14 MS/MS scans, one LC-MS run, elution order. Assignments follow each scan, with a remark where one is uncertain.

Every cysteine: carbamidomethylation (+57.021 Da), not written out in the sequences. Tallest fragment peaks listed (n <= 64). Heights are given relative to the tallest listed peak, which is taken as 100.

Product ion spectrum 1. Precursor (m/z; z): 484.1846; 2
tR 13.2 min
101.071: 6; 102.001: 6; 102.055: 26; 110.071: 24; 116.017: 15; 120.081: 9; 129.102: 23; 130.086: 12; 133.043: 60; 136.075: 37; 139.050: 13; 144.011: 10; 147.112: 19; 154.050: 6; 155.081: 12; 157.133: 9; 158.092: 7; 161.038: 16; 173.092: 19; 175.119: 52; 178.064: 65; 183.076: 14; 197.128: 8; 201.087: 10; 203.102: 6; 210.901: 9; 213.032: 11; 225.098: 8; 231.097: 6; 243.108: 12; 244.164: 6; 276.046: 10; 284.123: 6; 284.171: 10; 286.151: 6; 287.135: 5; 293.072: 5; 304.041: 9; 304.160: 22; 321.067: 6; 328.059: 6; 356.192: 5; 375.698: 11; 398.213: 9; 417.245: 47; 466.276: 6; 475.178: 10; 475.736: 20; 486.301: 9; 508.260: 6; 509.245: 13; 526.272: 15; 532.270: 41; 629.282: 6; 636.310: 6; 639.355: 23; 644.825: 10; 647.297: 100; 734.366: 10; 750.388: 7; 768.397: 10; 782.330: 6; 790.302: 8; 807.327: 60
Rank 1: not identified
Precursor neutral mass: 966.355 Da

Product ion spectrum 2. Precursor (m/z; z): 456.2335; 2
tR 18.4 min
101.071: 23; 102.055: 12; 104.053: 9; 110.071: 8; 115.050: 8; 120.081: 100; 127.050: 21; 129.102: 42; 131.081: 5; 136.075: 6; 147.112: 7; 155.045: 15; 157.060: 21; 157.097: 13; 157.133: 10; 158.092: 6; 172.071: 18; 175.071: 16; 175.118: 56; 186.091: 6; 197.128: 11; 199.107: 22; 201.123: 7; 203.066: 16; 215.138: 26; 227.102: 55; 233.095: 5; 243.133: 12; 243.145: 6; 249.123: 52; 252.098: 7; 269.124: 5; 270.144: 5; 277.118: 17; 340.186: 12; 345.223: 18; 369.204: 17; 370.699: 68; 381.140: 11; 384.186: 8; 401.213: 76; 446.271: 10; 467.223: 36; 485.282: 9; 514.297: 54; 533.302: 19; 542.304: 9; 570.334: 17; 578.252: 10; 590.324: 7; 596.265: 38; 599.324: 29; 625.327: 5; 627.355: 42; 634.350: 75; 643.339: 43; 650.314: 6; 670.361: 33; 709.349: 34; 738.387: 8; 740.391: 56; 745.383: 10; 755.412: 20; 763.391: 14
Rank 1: FETSTAVR as its M+1 isotope
Estimated confidence: 90%
Protein match: Eukaryotic translation initiation factor 3 subunit I (LOC116295922, A0A6P8I4L7) | Location: 90-97 | Precursor neutral mass: 910.452 Da (M+1 peak)
Assigned peaks: 120.081: imm(F); 634.350: y(6); 175.118: y(1); 249.123: a(2); 533.302: y(5); 345.223: y(3); 277.118: b(2); 763.391: y(7); 102.055: imm(E); 446.271: y(4); 745.383: y(7)-H2O; 158.092: y(1)-NH3

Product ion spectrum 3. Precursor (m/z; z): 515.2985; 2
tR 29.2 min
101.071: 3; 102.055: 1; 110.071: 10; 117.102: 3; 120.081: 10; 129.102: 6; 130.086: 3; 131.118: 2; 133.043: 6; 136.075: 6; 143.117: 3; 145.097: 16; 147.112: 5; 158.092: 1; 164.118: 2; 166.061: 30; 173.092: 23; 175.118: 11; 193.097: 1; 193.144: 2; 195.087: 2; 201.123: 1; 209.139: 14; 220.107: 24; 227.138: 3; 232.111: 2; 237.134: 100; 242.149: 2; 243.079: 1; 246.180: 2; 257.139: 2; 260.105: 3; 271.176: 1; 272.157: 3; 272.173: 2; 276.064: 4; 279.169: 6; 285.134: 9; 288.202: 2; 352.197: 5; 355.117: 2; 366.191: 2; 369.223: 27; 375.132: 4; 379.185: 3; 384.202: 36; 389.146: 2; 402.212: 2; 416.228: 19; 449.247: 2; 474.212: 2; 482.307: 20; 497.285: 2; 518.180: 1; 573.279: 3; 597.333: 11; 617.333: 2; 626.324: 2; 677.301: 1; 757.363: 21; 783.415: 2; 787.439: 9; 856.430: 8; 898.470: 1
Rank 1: IQGLSNQLR as its M+1 isotope
Estimated confidence: 55%
Precursor neutral mass: 1028.582 Da (M+1 peak)
Assigned peaks: 175.118: y(1); 787.439: y(7); 101.071: imm(Q); 288.202: y(2); 617.333: y(5); 257.139: y(4)-NH3++; 242.149: b(2); 449.247: y(8)-H2O++; 271.176: a(3); 898.470: y(8)-NH3; 158.092: y(1)-NH3

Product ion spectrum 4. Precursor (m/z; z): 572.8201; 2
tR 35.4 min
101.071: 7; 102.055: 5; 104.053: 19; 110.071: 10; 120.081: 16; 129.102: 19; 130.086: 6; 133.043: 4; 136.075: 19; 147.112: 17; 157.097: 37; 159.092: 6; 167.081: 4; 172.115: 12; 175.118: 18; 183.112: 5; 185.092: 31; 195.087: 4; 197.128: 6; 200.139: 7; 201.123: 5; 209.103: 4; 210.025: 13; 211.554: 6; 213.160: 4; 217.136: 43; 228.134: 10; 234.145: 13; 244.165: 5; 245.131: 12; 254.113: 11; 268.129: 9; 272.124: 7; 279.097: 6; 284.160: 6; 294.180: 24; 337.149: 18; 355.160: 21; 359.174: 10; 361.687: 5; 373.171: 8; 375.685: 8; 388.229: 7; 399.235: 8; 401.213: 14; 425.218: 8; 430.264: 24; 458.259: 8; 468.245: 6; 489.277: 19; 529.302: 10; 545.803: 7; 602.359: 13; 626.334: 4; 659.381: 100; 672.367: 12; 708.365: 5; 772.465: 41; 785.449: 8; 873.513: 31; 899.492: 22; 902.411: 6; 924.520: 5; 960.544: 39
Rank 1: MLNLNQPVSK as its M+1 isotope
Estimated confidence: 90%
Precursor neutral mass: 1143.626 Da (M+1 peak)
Assigned peaks: 217.136: a(2); 430.264: y(4); 899.492: y(8); 129.102: y(1)-H2O; 104.053: imm(M); 147.112: y(1); 234.145: y(2); 245.131: b(2); 672.367: y(6); 359.174: b(3); 785.449: y(7); 101.071: imm(Q); 130.086: y(1)-NH3; 284.160: PVS internal

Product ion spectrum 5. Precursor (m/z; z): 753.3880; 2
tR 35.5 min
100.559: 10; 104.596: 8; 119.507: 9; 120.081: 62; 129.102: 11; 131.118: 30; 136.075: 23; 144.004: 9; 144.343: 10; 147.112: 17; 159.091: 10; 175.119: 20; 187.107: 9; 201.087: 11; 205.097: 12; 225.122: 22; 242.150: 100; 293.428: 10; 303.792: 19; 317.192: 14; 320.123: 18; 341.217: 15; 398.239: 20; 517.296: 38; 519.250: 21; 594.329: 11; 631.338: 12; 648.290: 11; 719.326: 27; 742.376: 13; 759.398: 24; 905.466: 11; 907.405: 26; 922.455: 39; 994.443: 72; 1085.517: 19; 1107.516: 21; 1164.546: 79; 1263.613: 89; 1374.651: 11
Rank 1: IQVGLSSTAESDAAR as its M+1 isotope
Estimated confidence: 99%
Protein match: Conserved oligomeric Golgi complex subunit 4 (LOC116290739, A0A6P8HDE6) | Location: 495-509 | Precursor neutral mass: 1504.761 Da (M+1 peak)
Assigned peaks: 242.150: b(2); 1263.613: y(13); 1164.546: y(12); 994.443: y(10); 719.326: y(7); 907.405: y(9); 225.122: b(2)-NH3; 1107.516: y(11); 519.250: y(5); 175.119: y(1); 398.239: b(4); 341.217: b(3); 317.192: y(3); 201.087: AE internal; 1374.651: y(14)-NH3; 648.290: y(6)

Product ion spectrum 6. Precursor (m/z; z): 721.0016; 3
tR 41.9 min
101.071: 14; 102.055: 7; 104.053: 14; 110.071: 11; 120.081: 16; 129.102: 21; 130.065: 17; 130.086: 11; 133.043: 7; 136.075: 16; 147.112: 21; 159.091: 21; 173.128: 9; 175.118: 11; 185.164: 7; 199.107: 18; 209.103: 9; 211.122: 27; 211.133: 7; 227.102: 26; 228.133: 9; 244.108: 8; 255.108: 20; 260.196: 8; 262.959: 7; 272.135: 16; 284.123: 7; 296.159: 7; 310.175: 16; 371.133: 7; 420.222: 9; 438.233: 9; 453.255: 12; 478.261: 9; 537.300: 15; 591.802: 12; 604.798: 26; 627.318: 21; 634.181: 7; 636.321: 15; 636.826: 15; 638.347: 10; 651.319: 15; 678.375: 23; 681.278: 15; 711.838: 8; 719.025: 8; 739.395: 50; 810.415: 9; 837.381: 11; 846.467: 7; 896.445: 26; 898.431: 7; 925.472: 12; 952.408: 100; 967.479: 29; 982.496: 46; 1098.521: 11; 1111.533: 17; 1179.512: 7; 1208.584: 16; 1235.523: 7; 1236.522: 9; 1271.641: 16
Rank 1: DRPPGQEGDPEGWTTVQYK as its M+1 isotope
Estimated confidence: 99%
Protein match: Eukaryotic translation initiation factor 3 subunit A (LOC116287107, A0A6P8H2E0) | Location: 1174-1192 | Precursor neutral mass: 2159.983 Da (M+1 peak)
Assigned peaks: 952.408: b(9); 739.395: y(6); 982.496: y(8); 227.102: PE internal; 604.798: y(10)++; 147.112: y(1); 129.102: y(1)-H2O; 159.091: imm(W); 255.108: b(2)-NH3; 199.107: PE-CO internal; 1111.533: y(9); 310.175: y(2); 136.075: imm(Y); 1208.584: y(10); 272.135: b(2); 651.319: b(6); 537.300: y(4); 101.071: imm(Q); 925.472: y(7); 837.381: b(8); 130.086: y(1)-NH3; 638.347: y(5); 1236.522: b(12) isotope; 228.133: VQ internal; 438.233: y(3); 420.222: y(3)-H2O; 244.108: GW internal; 102.055: imm(E); 284.123: PEG internal; 1235.523: b(12)

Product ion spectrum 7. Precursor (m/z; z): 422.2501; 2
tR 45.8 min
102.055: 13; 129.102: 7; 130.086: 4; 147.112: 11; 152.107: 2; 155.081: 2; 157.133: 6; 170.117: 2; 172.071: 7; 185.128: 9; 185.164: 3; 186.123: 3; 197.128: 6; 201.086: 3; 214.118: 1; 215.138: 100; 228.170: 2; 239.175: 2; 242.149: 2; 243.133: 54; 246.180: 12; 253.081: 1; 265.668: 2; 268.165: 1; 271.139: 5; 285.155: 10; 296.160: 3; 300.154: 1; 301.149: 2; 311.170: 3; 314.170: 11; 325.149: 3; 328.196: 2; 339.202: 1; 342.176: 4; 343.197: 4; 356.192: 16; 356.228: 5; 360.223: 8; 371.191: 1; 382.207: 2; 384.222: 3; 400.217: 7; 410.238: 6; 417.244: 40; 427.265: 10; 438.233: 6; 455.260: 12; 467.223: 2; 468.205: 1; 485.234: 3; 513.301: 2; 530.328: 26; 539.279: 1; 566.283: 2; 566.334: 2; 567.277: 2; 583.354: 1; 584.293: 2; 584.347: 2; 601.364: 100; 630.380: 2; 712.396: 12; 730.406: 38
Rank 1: LEALGNVK
Estimated confidence: 99%
Mass error: -0.6 ppm | Precursor neutral mass: 842.486 Da
Assigned peaks: 601.364: y(6); 215.138: a(2); 243.133: b(2); 417.244: y(4); 730.406: y(7); 530.328: y(5); 356.192: ALGN internal; 102.055: imm(E); 246.180: y(2); 712.396: y(7)-H2O; 147.112: y(1); 314.170: b(3); 285.155: LGN internal; 185.128: AL internal; 360.223: y(3); 400.217: y(4)-NH3; 172.071: GN internal; 129.102: y(1)-H2O; 157.133: AL-CO internal; 271.139: GNV internal; 343.197: y(3)-NH3; 130.086: y(1)-NH3; 296.160: b(3)-H2O; 384.222: LGNV internal; 186.123: NV-CO internal; 201.086: EA internal; 265.668: y(5)++; 242.149: ALG internal; 513.301: y(5)-NH3; 228.170: y(2)-H2O; 371.191: EALG internal; 214.118: NV internal

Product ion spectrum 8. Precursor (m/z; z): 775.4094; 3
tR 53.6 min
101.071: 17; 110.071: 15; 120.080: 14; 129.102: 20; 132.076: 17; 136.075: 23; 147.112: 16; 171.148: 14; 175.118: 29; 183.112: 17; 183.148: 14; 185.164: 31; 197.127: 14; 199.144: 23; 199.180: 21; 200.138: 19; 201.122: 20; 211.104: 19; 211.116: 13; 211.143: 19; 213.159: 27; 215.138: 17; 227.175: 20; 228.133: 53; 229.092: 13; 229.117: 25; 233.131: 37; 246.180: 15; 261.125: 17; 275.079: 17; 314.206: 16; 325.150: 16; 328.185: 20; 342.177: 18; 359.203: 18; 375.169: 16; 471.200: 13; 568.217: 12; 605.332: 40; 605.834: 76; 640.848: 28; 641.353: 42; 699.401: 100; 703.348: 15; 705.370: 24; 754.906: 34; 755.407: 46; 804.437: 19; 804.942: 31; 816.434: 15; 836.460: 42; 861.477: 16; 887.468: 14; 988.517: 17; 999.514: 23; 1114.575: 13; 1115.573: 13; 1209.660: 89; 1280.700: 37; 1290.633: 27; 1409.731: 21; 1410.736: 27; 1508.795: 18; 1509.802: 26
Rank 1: INNCTLVVEAPIYHPVEQVK as its M+1 isotope
Estimated confidence: 99%
Protein match: Phosphoinositide 3-kinase adapter protein 1-like (LOC116289435, A0A6P8HI31) | Location: 70-89 | Precursor neutral mass: 2323.206 Da (M+1 peak)
Assigned peaks: 699.401: y(6); 1209.660: y(10); 605.834: y(10)++ isotope; 228.133: b(2); 755.407: y(13)++ isotope; 641.353: y(11)++ isotope; 836.460: y(7); 605.332: y(10)++; 1280.700: y(11); 754.906: y(13)++; 804.942: y(14)++ isotope; 185.164: LV-CO internal; 640.848: y(11)++; 1410.736: y(12) isotope; 213.159: LV internal; 1509.802: y(13) isotope; 229.117: VE internal; 705.370: y(12)++; 999.514: y(8); 136.075: imm(Y); 199.144: VV internal; 1409.731: y(12); 129.102: y(1)-H2O; 201.122: VE-CO internal; 328.185: VVE internal; 200.138: a(2); 804.437: y(14)++; 211.143: PI internal; 211.104: b(2)-NH3; 1508.795: y(13); 342.177: b(3); 275.079: NC internal; 101.071: imm(Q); 215.138: TL internal; 147.112: y(1); 375.169: CTL internal; 314.206: TLV internal; 325.150: b(3)-NH3; 246.180: y(2); 110.071: imm(H); 171.148: VV-CO internal; 197.127: PV internal; 183.148: PI-CO internal; 229.092: NN internal

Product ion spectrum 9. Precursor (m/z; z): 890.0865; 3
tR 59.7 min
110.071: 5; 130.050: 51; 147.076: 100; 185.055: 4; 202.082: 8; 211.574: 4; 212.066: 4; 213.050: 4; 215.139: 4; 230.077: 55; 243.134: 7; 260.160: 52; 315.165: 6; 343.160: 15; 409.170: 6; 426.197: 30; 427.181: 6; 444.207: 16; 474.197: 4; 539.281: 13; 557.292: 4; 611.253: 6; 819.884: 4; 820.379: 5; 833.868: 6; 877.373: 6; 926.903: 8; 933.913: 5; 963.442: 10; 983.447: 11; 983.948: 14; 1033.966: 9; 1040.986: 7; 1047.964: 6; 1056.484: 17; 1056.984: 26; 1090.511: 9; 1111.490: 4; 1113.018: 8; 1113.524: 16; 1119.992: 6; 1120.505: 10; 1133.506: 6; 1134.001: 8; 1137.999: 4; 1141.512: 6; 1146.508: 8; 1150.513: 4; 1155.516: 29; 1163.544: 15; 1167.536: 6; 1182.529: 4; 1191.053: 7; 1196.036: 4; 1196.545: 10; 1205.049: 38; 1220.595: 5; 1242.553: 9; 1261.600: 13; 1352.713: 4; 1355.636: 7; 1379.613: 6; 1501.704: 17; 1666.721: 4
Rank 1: DNLTLWTADHPSEEADRGETAVLQ
Estimated confidence: 90%
Mass error: -1.3 ppm | Protein match: 14-3-3-like protein (LOC116304787, A0A6P8IWK4) | Location: 229-252 | Precursor neutral mass: 2667.238 Da
Assigned peaks: 147.076: y(1); 230.077: b(2); 260.160: y(2); 130.050: y(1)-NH3; 1205.049: b(22)++; 426.197: b(4)-H2O; 1155.516: b(21)++; 1056.984: y(19)++ isotope; 1501.704: y(14); 1056.484: y(19)++; 444.207: b(4); 1113.524: y(20)++ isotope; 343.160: b(3); 1163.544: y(21)++; 1261.600: b(23)++; 539.281: b(5)-H2O; 963.442: y(18)++; 1196.545: b(22)-NH3++; 1113.018: y(20)++; 1146.508: b(21)-H2O++; 202.082: a(2); 243.134: y(2)-NH3; 1167.536: b(10); 315.165: a(3); 427.181: b(4)-NH3; 1119.992: b(20)++; 1047.964: y(19)-NH3++; 110.071: imm(H); 820.379: y(15)++ isotope; 1196.036: b(22)-H2O++; 474.197: WTAD internal; 215.139: LT internal; 1150.513: b(10)-NH3; 557.292: b(5); 819.884: y(15)++; 213.050: b(2)-NH3; 212.066: b(2)-H2O; 1111.490: b(20)-NH3++

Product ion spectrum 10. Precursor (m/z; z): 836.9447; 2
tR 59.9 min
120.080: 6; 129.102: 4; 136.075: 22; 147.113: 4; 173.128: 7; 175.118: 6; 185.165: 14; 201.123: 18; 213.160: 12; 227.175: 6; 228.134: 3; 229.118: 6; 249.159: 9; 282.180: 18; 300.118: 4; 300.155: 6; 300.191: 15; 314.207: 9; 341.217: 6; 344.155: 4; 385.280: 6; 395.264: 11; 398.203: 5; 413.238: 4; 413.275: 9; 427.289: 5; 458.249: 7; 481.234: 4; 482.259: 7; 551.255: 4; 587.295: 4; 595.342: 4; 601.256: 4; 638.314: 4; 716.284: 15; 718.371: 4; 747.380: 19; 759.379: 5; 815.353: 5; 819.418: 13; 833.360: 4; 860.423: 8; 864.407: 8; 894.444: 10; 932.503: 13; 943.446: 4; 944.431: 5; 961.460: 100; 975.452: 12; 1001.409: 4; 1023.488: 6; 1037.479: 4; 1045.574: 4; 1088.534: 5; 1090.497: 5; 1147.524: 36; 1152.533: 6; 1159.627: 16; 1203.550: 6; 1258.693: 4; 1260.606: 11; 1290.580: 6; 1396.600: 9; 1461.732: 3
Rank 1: no reliable match
Precursor neutral mass: 1671.875 Da

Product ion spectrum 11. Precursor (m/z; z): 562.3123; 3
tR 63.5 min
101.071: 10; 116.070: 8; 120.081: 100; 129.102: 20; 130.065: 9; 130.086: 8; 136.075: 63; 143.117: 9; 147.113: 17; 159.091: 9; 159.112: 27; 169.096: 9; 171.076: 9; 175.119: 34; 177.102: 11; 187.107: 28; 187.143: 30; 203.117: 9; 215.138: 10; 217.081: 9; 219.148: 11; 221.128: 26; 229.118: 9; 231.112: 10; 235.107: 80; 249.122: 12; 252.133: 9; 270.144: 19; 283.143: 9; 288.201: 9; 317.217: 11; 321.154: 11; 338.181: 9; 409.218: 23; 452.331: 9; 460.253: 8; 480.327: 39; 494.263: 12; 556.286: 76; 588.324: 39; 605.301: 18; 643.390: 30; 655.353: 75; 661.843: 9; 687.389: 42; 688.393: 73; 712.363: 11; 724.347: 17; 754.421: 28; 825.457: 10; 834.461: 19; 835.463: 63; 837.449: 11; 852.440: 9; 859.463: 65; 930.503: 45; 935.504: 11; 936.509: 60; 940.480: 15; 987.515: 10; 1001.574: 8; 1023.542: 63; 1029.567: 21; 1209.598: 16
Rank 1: RLPIYTDAVVFAYR as its M+1 isotope
Estimated confidence: 99%
Protein match: Myosin heavy chain, striated muscle-like isoform X1 (LOC116299520, A0A6P8IE54) | Location: 125-138 | Precursor neutral mass: 1683.915 Da (M+1 peak)
Assigned peaks: 120.081: imm(F); 235.107: AY internal; 556.286: y(4); 655.353: y(5); 859.463: b(7); 136.075: imm(Y); 930.503: b(8); 480.327: b(4); 175.119: y(1); 643.390: b(5); 754.421: y(6); 409.218: y(3); 1029.567: b(9); 940.480: y(8); 321.154: y(2)-NH3; 825.457: y(7); 452.331: a(4); 217.081: TD internal; 338.181: y(2); 1001.574: a(9)

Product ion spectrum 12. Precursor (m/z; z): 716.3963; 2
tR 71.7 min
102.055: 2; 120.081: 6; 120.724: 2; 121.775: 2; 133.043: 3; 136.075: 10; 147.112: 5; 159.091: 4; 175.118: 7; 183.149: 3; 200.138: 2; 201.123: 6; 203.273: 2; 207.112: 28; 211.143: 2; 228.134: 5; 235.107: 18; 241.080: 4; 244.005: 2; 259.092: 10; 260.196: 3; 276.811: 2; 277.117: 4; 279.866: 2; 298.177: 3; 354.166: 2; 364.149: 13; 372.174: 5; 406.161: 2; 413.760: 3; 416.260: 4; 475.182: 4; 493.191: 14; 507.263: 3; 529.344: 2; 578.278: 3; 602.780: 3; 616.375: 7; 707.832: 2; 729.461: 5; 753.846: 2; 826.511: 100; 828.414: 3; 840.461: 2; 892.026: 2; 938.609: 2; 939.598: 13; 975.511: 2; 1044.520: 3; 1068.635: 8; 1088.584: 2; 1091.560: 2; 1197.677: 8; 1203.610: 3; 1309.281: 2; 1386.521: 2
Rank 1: no reliable match
Precursor neutral mass: 1430.778 Da

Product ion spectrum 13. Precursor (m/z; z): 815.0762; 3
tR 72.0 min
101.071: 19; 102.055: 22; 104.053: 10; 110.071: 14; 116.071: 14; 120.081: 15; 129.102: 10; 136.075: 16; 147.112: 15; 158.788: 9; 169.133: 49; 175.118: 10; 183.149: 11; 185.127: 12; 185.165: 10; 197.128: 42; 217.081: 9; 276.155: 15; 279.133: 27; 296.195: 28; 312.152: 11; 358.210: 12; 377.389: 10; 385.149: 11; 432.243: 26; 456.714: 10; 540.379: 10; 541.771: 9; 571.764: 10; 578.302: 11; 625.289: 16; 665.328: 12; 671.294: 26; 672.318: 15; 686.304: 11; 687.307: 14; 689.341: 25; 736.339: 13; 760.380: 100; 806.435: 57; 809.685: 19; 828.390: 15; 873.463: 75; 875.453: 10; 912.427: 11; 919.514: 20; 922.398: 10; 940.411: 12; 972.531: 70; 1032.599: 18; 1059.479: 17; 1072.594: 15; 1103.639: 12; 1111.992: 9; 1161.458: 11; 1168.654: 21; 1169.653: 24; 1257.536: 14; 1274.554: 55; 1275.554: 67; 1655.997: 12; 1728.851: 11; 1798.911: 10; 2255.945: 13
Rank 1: IPFYGSYTETDPVVIAQEGVEK as its M+1 isotope
Estimated confidence: 99%
Protein match: Signal recognition particle 54 kDa protein (LOC116307628, A0A6P8JAB2) | Location: 157-178 | Precursor neutral mass: 2442.207 Da (M+1 peak)
Assigned peaks: 760.380: y(7); 873.463: y(8); 972.531: y(9); 1275.554: b(11) isotope; 1274.554: b(11); 296.195: PVV internal; 432.243: y(4); 689.341: y(6); 1169.653: y(11) isotope; 102.055: imm(E); 1168.654: y(11); 101.071: imm(Q); 136.075: imm(Y); 120.081: imm(F); 276.155: y(2); 672.318: y(6)-NH3; 828.390: b(7); 147.112: y(1); 358.210: b(3); 665.328: b(6); 312.152: DPV internal; 183.149: a(2); 129.102: y(1)-H2O

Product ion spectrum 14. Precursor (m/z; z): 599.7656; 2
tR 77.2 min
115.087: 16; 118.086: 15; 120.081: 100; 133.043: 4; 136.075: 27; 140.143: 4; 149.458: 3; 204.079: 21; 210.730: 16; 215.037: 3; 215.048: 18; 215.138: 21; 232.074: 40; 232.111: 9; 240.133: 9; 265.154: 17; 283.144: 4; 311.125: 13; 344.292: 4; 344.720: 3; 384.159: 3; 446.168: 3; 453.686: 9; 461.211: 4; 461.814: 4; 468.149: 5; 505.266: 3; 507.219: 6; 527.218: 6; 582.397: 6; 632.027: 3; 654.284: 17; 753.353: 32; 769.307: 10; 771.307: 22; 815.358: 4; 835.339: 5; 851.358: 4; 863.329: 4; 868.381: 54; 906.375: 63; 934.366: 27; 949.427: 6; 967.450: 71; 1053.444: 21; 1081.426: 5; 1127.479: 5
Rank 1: unassigned
Precursor neutral mass: 1197.517 Da

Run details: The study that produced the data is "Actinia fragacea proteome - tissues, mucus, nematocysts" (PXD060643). The analysed material came from Actinia fragacea. Experimental condition: material: nematocysts; extract: SDT buffer protein extract, trypsin digest. Protease for the digest: trypsin. Spectrometer: Q Exactive HF.